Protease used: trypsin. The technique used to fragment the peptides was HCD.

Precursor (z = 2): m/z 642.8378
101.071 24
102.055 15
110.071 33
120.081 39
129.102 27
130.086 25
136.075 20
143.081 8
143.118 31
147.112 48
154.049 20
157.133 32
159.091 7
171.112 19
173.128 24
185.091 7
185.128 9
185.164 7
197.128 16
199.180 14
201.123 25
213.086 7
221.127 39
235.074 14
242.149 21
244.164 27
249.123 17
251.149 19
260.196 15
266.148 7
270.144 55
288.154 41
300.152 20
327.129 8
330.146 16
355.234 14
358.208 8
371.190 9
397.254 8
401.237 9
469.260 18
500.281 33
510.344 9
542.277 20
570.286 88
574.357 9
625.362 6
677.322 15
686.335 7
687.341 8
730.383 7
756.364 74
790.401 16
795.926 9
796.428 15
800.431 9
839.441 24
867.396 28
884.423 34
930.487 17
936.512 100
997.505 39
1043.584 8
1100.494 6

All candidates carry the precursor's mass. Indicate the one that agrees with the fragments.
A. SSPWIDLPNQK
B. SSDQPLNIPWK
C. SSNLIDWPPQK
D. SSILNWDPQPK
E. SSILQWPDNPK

E
Ion types: b and y; matched: 1 for A, 1 for B, 1 for C, 6 for D and 9 for E.

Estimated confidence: 0.90
Fragment ions:
mz,ion
101.071,imm Q
129.102,y1-H2O+
130.086,y1-NH3+
147.112,y1+
159.091,imm W
244.164,y2+
270.144,b3-H2O+
288.154,b3+
327.129,int. PDN
355.234,int. ILQ
358.208,y3+
401.237,b4+
570.286,y5+
756.364,y6+
867.396,y7-NH3+
884.423,y7+
997.505,y8+